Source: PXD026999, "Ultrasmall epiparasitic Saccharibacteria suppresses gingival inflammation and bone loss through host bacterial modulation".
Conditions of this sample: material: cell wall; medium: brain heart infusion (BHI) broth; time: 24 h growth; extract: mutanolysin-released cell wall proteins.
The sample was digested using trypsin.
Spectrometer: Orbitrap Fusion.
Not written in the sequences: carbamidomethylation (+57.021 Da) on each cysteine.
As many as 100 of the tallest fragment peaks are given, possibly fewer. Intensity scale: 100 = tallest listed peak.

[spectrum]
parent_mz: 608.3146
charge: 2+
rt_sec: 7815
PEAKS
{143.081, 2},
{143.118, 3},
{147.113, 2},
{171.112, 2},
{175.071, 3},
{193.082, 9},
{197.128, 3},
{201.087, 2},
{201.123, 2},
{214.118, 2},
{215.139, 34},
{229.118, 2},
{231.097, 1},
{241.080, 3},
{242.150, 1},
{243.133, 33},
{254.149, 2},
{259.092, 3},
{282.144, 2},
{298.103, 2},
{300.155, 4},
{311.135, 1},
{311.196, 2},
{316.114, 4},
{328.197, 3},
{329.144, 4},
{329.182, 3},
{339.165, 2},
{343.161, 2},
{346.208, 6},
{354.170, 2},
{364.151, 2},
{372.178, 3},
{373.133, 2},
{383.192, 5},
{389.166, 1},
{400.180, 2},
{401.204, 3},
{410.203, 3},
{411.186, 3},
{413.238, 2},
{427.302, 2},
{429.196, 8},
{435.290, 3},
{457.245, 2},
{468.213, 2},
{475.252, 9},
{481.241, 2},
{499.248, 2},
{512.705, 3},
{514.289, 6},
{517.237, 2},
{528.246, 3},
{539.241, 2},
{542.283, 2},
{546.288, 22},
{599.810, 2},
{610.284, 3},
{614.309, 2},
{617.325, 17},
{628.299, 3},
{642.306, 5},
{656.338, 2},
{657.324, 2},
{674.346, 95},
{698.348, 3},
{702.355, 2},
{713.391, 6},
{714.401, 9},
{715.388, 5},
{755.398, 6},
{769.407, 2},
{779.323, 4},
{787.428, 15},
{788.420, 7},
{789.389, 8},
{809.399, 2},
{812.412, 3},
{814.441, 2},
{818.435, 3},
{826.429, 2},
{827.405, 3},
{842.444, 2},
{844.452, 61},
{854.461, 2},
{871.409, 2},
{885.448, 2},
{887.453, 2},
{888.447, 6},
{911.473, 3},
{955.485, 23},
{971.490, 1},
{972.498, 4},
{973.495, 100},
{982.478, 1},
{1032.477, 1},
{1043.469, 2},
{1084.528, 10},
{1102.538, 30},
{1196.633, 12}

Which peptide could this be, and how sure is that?
1) IEEGLGAAEQAK, very strong

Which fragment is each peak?
147.113 y(1)+ +K; 346.208 y(3)+ +QA; 475.252 y(4)+ +E; 546.288 y(5)+ +A; 617.325 y(6)+ +A; 674.346 y(7)+ +G; 787.428 y(8)+ +L; 844.452 y(9)+ +G; 973.495 y(10)+ +E; 1102.538 y(11)+ +E; 243.133 b(2)+ +IE; 372.178 b(3)+ +E; 429.196 b(4)+ +G; 542.283 b(5)+ +L; 201.123 y(2)-NH3+; 328.197 y(3)-H2O+; 329.182 y(3)-NH3+; 457.245 y(4)-H2O+; 656.338 y(7)-H2O+; 657.324 y(7)-NH3+; 955.485 y(10)-H2O+; 1084.528 y(11)-H2O+; 411.186 b(4)-H2O+; 215.139 a(2)+; 401.204 a(4)+; 514.289 a(5)+; 143.081 internal AA; 143.118 internal GL-CO; 171.112 internal GL; 201.087 internal AE; 231.097 internal EE-CO; 241.080 internal EE-H2O; 242.150 internal LGA; 259.092 internal EE; 282.144 internal EGL-H2O; 298.103 internal EEG-H2O; 300.155 internal EGL; 311.135 internal AEQ-H2O; 316.114 internal EEG; 329.144 internal AEQ; 400.180 internal AAEQ

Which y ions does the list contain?
y1, y3, y4, y5, y6, y7, y8, y9, y10 and y11.